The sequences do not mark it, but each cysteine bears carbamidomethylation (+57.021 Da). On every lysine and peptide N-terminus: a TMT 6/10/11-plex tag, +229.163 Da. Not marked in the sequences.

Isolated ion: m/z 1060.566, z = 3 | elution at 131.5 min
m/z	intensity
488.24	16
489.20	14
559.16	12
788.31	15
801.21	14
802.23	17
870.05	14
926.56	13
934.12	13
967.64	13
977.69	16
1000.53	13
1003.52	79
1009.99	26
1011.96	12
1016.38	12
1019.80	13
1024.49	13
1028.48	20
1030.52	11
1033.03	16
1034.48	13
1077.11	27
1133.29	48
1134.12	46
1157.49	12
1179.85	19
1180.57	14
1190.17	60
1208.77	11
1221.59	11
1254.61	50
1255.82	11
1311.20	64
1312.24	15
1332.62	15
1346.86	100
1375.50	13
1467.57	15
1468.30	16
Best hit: no peptide assigned

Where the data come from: Sampled organism(s): Sus scrofa domesticus. Experimental condition: material: lung tissue; tmt mix: control and hydrogen sulfide inhalation lung samples; fraction: fraction 4. Digest: trypsin. Precursors were fragmented using CID; instrument: Orbitrap Fusion Lumos. MS2 resolution: low (0.5 m/z tolerance).